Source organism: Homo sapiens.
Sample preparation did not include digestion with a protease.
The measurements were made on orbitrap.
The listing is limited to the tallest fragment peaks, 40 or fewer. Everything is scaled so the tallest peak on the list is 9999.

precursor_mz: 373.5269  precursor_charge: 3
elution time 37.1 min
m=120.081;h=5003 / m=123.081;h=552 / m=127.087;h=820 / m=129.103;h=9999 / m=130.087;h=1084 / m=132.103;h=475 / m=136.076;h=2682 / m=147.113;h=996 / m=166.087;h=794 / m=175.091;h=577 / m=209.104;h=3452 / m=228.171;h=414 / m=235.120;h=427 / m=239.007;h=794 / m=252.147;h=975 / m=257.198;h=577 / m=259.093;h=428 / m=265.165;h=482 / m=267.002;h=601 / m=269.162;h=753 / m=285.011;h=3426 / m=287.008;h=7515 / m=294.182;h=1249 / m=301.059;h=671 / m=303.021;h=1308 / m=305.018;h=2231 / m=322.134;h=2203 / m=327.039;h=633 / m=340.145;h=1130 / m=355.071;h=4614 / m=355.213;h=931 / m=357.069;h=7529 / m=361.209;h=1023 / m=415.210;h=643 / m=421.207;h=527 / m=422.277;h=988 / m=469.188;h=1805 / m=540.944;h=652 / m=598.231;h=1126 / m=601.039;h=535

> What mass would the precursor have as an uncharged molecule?
Computed: 1117.559 Da. Method: (m/z − 1.00728) × 3.

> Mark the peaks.
mz,ion
166.087,y1 +F
294.182,y2 +K
422.277,y3 +K
209.104,b2 +HA
340.145,b3 +M
469.188,b4 +E
598.231,b5 +E
322.134,b3-H2O
120.081,immonium F

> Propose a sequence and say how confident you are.
- HAMEEVKKF 0.99

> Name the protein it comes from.
KH domain-containing, RNA-binding, signal transduction-associated protein 1 (KHDRBS1, Q07666), residues 246 to 254.

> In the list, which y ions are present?
y1, y2 and y3.

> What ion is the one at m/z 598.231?
m/z 598.231 is due to b5, that is, the first 5 residues (HAMEE), charge 1+.

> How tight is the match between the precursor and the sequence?
The calculated m/z equals 373.5269; accordingly, the error equals -0.1 ppm.